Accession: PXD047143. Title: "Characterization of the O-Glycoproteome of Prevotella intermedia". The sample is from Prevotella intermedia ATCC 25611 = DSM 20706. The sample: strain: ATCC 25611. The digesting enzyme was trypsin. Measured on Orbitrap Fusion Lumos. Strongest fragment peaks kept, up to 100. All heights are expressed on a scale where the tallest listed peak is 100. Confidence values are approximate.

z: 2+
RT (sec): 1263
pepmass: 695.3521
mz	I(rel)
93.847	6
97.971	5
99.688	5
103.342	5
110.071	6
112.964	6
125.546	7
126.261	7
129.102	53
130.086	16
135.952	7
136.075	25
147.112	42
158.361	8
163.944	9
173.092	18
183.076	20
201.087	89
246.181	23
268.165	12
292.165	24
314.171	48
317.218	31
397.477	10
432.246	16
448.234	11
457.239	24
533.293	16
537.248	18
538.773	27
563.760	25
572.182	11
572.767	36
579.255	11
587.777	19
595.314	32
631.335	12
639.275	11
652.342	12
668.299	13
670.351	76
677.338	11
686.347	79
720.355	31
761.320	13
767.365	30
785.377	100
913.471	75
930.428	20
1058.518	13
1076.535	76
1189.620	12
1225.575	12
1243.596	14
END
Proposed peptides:
#1 EAIYKN(deam)HTDAVK, firm, 99%
Mods: deamidation on N6
Formula: C61H96N16O21
Theoretical neutral mass: 1388.6936 Da
Intensity explained: 85%
Labelled peaks: 110.071 is Imm-H; 129.102 is y(1)-H2O; 130.086 is y(1)-NH3; 136.075 is Imm-Y; 147.112 is y(1); 173.092 is a(2); 183.076 is b(2)-H2O; 201.087 is b(2); 246.181 is y(2); 292.165 is int(YK); 314.171 is b(3); 317.218 is y(3); 432.246 is y(4); 448.234 is y(8)-H2O++; 457.239 is y(8)++; 533.293 is y(5); 537.248 is b(9)++; 538.773 is y(9)++; 563.760 is b(10)-H2O++; 572.767 is b(10)++; 595.314 is y(10)++; 652.342 is y(6)-H2O; 670.351 is y(6); 686.347 is p-H2O++; 720.355 is b(6); 767.365 is y(7)-H2O; 785.377 is y(7); 913.471 is y(8); 1058.518 is y(9)-H2O; 1076.535 is y(9); 1189.620 is y(10); 1225.575 is b(11)-H2O; 1243.596 is b(11)